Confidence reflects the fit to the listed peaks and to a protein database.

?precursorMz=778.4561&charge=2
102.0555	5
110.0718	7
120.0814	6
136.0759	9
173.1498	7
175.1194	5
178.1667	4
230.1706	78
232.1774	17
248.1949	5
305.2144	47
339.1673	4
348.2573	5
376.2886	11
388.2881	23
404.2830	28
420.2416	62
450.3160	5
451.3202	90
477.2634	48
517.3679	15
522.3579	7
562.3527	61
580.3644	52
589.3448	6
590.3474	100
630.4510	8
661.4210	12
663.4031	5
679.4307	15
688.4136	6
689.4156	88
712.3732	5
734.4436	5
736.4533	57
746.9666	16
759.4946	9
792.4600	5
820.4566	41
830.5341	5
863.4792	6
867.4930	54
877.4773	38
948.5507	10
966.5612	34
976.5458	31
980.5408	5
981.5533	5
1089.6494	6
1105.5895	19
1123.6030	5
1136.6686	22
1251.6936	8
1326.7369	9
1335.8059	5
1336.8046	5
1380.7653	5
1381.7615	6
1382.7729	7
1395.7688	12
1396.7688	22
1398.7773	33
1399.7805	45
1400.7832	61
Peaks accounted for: y1 +K[+304.2071] at 451.3202, y2 +E at 580.3644, y3 +V at 679.4307, y4 +G at 736.4533, y5 +M at 867.4930, y6 +V at 966.5612, y8 +GI at 1136.6686, b1 +[+304.2071]-D at 420.2416, b2 +G at 477.2634, b3 +I at 590.3474, b4 +V at 689.4156, b5 +M at 820.4566, b6 +G at 877.4773, b7 +V at 976.5458, b8 +E at 1105.5895, y3-H2O at 661.4210, y6-H2O at 948.5507, a3 at 562.3527, a5 at 792.4600, Imm-E at 102.0555, whole tag at 305.2144
Best hit: [+304.2071]-DGIVMGVEK[+304.2071]
Confidence: 99%
Modified residues: a TMTpro tag on the N-terminus and a TMTpro tag on K9
Calculated mass: 1554.8937 Da
Precursor mass error: +2.6 ppm
Explained intensity: 62%
Backbone bonds with an ion: 8 of 8
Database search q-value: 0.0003
Source protein: Proteasome subunit alpha type-3 (PAG1, O23715)
Position in protein: 44-52
Species: Arabidopsis thaliana
Observed mass: 1554.898 Da

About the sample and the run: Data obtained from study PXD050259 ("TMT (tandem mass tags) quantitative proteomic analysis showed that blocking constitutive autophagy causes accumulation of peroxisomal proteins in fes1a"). The sample under study is from Arabidopsis thaliana. Conditions of this sample: material: seedlings; medium: MS solid medium. Proteins were cut into peptides with trypsin. Mass spectrometer: Q Exactive HF. Fragmentation method: HCD.